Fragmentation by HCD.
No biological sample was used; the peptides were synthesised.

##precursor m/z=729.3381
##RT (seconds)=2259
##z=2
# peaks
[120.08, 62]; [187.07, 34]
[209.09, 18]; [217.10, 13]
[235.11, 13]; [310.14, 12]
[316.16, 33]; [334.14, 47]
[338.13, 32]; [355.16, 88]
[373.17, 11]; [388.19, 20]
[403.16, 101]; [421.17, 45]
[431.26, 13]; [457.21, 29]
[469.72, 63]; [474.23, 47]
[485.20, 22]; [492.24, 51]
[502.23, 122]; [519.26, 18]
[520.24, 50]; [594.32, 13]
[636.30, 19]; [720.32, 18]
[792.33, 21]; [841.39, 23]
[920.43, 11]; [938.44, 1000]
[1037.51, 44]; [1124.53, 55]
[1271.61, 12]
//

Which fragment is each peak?
120.08 -> immonium F, 187.07 -> b2, 217.10 -> FS-H2O internal, 235.11 -> FS internal, 334.14 -> b3, 403.16 -> b4-H2O, 421.17 -> b4, 431.26 -> y4, 469.72 -> y8^2, 492.24 -> a5, 502.23 -> b5-H2O, 519.26 -> y9^2, 520.24 -> b5, 594.32 -> y5, 636.30 -> y11^2, 841.39 -> y7, 920.43 -> y8-H2O, 938.44 -> y8, 1037.51 -> y9, 1124.53 -> y10, 1271.61 -> y11

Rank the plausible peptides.
GEFSVPSC[+57.0215]YGNIK
Conf.: confident

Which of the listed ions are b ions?
b2, b3, b4 and b5.